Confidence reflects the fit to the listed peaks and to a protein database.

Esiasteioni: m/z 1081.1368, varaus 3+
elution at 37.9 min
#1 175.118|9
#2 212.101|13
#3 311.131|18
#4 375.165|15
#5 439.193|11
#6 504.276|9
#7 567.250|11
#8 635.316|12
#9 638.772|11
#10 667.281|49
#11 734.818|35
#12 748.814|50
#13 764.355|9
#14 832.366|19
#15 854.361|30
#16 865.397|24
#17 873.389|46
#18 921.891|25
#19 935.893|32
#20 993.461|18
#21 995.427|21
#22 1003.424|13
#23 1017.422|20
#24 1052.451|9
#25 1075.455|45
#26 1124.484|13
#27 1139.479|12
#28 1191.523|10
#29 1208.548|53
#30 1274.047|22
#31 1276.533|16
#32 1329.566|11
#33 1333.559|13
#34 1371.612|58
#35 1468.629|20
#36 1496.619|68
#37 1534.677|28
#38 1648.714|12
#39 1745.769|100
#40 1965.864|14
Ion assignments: y14 (1745.769) | b13 (1496.619) | y11 (1371.612) | y10 (1208.548) | b13++ (748.814) | b12++ (667.281) | y14++ (873.389) | precursor-NH3+++ (1075.455) | b16++ (935.893) | b15++ (854.361) | y12 (1534.677) | y7 (865.397) | y21++ (1274.047) | b8 (995.427) | b17++ (1017.422) | a13 (1468.629) | b7 (832.366) | b3 (311.131) | y8 (993.461) | b11 (1276.533) | YPN internal (375.165) | y16 (1965.864) | b12 (1333.559) | PN internal (212.101) | b10 (1139.479) | y5 (635.316) | y13 (1648.714) | y22-NH3++ (1329.566) | b4 (439.193) | b5 (567.250) | b11++ (638.772) | y10-NH3 (1191.523) | y6 (764.355) | y1 (175.118) | b9 (1052.451) | y4 (504.276)
First choice: [Gln->pyro-Glu]-QAQQQQHYGSHGYPNYYQSQTEMSLER (0.99)
Chemical formula: C139H197N41O48S; Monoisotopic mass: 3240.3955 Da; Precursor error: -2.1 ppm; Explained intensity: 92%; Bond coverage: 21 of 26

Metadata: organism=Arabidopsis thaliana. Proteolytic enzyme: trypsin.